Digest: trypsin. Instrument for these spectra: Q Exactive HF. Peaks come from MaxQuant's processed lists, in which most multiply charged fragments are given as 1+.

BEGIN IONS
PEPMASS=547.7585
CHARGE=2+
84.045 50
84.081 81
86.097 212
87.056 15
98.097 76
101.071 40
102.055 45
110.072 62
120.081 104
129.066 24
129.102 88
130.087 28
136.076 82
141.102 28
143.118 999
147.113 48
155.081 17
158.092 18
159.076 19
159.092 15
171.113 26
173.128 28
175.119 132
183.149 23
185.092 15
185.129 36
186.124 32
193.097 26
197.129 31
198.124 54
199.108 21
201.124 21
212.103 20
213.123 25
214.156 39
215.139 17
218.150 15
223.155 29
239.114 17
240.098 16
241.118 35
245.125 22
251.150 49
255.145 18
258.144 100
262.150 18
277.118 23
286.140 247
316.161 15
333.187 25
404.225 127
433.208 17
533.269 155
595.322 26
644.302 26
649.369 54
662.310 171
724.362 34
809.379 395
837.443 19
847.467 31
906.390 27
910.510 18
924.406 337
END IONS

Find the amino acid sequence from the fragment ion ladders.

Precursor m/z = 547.7585, charge = 2+, neutral mass = 1093.502 Da.

The y-ion series, read from the C-terminus, with a start of 19.018 (water plus a proton):
y1 175.119: +156.101 = R
y2 262.150: +87.031 = S
y3 333.187: +71.037 = A
y4 404.225: +71.038 = A
y5 533.269: +129.044 = E
y6 662.310: +129.041 = E
y7 809.379: +147.069 = F
y8 924.406: +115.027 = D
Final y -> MH+: 170.10 = L/I with the terminal +57.02

b series | from N-terminus | start H+ (1.007):
b1 171.113: +170.106 = L/I with the terminal +57.02
b2 286.140: +115.027 = D
b3 433.208: +147.068 = F

matched_peptide = [Carbamidomethyl]-IDFEEAASR; calculated_mass = 1093.504 Da. The steps do not tell L from I, so the letters chosen there are not shown by the ladders.

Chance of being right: 85%
Peak annotations: 175.119: y_1, 262.150: y_2, 333.187: y_3, 404.225: y_4, 533.269: y_5, 662.310: y_6, 809.379: y_7, 924.406: y_8, 171.113: b_1, 286.140: b_2, 433.208: b_3, 158.092: y_1-17, 245.125: y_2-17, 316.161: y_3-17, 644.302: y_6-18, 906.390: y_8-18, 143.118: a_1, 258.144: a_2, 159.076: internal AS, 277.118: internal FE, 84.045: imm. E-18, 86.097: imm. L/I, 102.055: imm. E, 120.081: imm. F